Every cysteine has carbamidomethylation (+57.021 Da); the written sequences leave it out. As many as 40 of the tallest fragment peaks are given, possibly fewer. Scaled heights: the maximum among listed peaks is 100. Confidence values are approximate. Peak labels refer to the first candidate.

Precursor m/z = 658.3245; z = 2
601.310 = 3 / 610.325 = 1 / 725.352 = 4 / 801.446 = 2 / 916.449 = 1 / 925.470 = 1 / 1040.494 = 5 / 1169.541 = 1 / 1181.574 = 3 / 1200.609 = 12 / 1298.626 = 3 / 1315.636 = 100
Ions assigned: 916.449 -> y8; 1200.609 -> y10 +QR; 610.325 -> b5; 725.352 -> b6 +D; 925.470 -> b8 +LS; 1040.494 -> b9 +D; 1169.541 -> b10 +E; 1315.636 -> p
Proposed peptide: DQRPIDLSDEK (high, 99%)
Molecular formula: C54H90N16O22
Explained intensity: 92%
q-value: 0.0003
Protein match: NADH:flavin oxidoreductase/NADH oxidase N-terminal domain-containing protein (PDIGIT_LOCUS1247, A0A9W4XPU7)
Organism: Periconia digitata
Residues whose order the peaks leave open: Q2-R3, P4-I5, L7-S8

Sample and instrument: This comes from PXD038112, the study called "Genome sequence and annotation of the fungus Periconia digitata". The sample material stems from Periconia digitata. Sample conditions: strain: Y3 (CNCM I-4278); material: mycelium. Digestion: trypsin. Instrument for these spectra: timsTOF Pro.